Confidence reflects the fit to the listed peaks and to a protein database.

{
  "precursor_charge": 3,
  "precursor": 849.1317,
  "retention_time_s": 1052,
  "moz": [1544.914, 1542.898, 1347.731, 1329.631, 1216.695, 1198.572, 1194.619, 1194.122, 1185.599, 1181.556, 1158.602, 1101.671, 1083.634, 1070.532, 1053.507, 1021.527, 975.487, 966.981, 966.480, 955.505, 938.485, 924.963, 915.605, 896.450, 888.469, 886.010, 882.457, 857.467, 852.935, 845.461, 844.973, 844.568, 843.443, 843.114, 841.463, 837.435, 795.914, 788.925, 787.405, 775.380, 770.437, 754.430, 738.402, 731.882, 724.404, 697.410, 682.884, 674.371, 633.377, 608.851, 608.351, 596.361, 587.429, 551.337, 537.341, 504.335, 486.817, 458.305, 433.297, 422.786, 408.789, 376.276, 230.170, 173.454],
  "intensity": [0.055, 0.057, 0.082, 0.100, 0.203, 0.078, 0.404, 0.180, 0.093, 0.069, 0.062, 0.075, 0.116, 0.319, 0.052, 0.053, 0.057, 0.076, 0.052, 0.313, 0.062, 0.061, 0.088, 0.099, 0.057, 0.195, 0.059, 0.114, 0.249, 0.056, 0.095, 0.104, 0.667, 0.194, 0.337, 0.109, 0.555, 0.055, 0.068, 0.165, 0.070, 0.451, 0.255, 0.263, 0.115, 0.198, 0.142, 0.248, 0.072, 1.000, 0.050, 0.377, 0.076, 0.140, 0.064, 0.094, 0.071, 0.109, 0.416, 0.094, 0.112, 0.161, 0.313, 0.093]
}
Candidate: [+229.1629]-SGQSADSK[+229.1629]QDLLSHEQK[+229.1629] - 99%
Elemental formula: C99[13C]12H184N27[15N]3O37; Theoretical neutral mass: 2544.3752 Da; Precursor mass error: -0.8 ppm; Cleavages seen: 8 of 16; Taxon: Homo sapiens; Observed mass: 2544.373 Da; Order taken from the database: S1-D6, S7-Q9
Fragment matches: whole tag = 230.170; y1 = 376.276; y2 = 504.335; y3 = 633.377; b9(2+) = 674.371; b10(2+) = 731.882; y4 = 770.437; b6 = 775.380; b12(2+) = 844.973; y5 = 857.467; y11(2+) = 886.010; b15(2+) = 1021.527; y7 = 1083.634; b9 = 1347.731

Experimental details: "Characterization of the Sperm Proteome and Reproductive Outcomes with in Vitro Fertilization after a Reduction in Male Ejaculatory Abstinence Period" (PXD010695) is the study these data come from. The sample derives from Homo sapiens. Conditions of this sample: material: sperm from semen; clinical group: normal. The digest was prepared with trypsin. Fragment spectra were generated by HCD and measured on Orbitrap Fusion.